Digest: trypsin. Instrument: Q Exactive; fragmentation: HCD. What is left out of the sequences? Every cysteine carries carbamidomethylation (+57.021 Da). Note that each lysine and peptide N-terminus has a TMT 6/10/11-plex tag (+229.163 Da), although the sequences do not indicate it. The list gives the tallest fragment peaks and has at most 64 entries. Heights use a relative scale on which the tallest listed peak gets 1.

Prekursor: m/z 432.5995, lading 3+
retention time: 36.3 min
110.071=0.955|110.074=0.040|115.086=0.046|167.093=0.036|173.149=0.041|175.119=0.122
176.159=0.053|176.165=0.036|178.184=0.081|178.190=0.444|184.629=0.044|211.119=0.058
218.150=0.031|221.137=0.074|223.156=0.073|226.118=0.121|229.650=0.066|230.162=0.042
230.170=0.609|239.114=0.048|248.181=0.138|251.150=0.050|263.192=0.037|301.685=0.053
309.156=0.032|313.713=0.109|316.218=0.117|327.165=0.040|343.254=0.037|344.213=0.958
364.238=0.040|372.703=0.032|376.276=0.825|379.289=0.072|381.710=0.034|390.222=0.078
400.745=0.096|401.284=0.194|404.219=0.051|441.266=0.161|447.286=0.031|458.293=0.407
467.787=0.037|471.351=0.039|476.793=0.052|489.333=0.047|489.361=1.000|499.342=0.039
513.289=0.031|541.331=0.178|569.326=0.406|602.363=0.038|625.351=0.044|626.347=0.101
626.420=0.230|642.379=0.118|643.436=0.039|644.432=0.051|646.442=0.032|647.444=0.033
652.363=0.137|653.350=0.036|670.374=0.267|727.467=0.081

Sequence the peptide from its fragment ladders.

Neutral precursor mass: 1294.777 Da, from m/z 432.5995 at charge 3+.

For the y series, read from the C-terminus and start from water plus a proton (19.018):
y1 376.276: +357.258 = K(+229.16)
y2 489.361: +113.085 = L/I
y3 626.420: +137.059 = H
y4 727.467: +101.047 = T
From: last y ion; to: whole peptide (MH+); difference: 568.32 = an unresolved gap

Reading from the N-terminal end, the b series starts at a proton (1.007):
b1 344.213: +343.206 = N with the terminal +229.16
b2 441.266: +97.053 = P
b3 569.326: +128.060 = Q
b4 670.374: +101.048 = T
From the end of the b ladder to the whole peptide (MH+, less water): 607.40 = an unresolved gap

Answer: the peptide is NPQTHLK, with calculated mass 1294.776 Da. The ladders do not distinguish L from I.

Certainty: 99%
Fragment ions: imm H at 110.071, int. TH-CO at 211.119, int. HL-CO at 223.156, int. PQ at 226.118, cleaved tag at 230.170, int. TH at 239.114, int. HL at 251.150, int. PQT-H2O at 309.156, y3 2+ at 313.713, a1 at 316.218, int. PQT at 327.165, b1 at 344.213, y4 2+ at 364.238, y1 at 376.276, b5 2+ at 404.219, b2 at 441.266, y6-H2O 2+ at 467.787, y2-H2O at 471.351, y6 2+ at 476.793, y2 at 489.361, a3 at 541.331, b3 at 569.326, y3 at 626.420, a4 at 642.379, b4-H2O at 652.363, b4-NH3 at 653.350, b4 at 670.374, y4 at 727.467